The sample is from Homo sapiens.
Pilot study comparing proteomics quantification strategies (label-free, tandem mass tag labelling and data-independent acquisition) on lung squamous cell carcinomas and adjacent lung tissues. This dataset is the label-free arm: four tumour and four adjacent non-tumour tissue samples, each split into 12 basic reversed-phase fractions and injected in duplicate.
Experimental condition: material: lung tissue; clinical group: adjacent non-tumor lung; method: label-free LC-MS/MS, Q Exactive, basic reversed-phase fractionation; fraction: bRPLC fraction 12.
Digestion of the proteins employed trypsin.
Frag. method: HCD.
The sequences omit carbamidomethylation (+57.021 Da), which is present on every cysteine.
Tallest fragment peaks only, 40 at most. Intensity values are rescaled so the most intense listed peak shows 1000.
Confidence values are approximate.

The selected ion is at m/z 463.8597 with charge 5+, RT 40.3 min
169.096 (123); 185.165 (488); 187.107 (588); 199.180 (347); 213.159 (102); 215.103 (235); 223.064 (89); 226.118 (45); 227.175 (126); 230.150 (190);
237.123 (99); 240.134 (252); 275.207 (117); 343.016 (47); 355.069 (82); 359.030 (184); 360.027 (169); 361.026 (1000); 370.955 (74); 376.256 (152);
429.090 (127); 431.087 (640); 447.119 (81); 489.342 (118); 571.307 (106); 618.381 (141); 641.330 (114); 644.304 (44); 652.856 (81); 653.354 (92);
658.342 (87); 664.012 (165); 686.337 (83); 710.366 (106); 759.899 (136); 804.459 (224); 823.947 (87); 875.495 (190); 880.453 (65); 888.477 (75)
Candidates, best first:
1. ILVDVEKVDWDKAWEITKK | 0.99
Elemental formula: C108H171N25O31
Monoisotopic mass: 2314.2573 Da
Organism: Homo sapiens
Measured neutral mass: 2314.262 Da
Fragment assignments: {"a2+": 199.180, "b2+": 227.175, "y2+": 275.207, "y3+": 376.256, "y4+": 489.342, "y5+": 618.381, "y10++": 652.856, "y10++ M+1": 653.354, "y16+++": 664.012, "y11++": 710.366, "y12++": 759.899, "y6+": 804.459, "y13++": 823.947, "y7+": 875.495}